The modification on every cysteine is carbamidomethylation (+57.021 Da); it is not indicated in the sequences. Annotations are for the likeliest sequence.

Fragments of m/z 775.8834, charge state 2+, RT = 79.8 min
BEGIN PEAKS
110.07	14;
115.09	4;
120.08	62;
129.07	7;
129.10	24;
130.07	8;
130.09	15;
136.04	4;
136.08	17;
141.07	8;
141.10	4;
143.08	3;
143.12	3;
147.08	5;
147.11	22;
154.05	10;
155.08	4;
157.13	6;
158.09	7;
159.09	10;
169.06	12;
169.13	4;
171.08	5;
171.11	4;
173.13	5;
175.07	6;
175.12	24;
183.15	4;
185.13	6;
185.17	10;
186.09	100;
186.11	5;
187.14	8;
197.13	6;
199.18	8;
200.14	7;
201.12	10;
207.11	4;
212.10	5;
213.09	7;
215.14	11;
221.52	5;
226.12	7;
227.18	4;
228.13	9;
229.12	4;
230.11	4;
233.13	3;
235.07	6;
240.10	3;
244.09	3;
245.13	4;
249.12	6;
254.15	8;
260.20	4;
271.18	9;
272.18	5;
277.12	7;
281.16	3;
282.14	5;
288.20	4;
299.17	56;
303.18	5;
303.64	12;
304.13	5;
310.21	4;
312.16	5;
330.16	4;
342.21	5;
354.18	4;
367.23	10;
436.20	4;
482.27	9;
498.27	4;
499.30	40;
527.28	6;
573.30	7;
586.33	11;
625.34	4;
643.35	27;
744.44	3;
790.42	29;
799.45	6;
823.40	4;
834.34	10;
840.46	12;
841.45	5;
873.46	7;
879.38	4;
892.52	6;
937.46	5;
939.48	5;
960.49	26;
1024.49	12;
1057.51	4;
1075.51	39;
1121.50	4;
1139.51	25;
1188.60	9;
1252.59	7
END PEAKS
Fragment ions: y1 at 175.12, y2 at 288.20, y5 at 499.30, y6 at 586.33, y7 at 643.35, y8 at 790.42, y9 at 937.46, y10 at 1024.49, y11 at 1139.51, y12 at 1252.59, b2 at 186.09, b3 at 299.17, b5 at 527.28, y5-NH3 at 482.27, y7-H2O at 625.34, y9-CH4SO at 873.46, y10-CH4SO at 960.49, y11-H2O at 1121.50, y12-CH4SO at 1188.60, b2-NH3 at 169.06, b3-H2O at 281.16, b3-NH3 at 282.14, a2 at 158.09, a3 at 271.18, int GL-CO at 143.12, int PG at 155.08, int GL at 171.11, int LL-CO at 199.18, int NL-CO at 200.14, int LD-CO at 201.12, int PGG at 212.10, int LL at 227.18, int NL at 228.13, int LD at 229.12, int SM[+15.9949] at 235.07, int LLD at 342.21, immonium F at 120.08
First choice: ANLLDSM[+15.9949]FGSPGGLR (99%)
Modifications: oxidation on M7; Molecular formula: C66H107N19O22S; Precursor error: -2.3 ppm; Explained intensity: 55%; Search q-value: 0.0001; Source protein: POZ-, AT hook-, and zinc finger-containing protein 1 (PATZ1, Q9HBE1); Residues: 273-287; Species: Homo sapiens; Stretches of unproven order: A1-N2, P11-G13

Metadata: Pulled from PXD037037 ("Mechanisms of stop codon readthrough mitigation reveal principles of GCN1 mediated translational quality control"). Organisms in this study: Caenorhabditis elegans and Homo sapiens. Cleavage enzyme: trypsin. For these measurements the instrument was Q Exactive HF and fragmentation was done by HCD.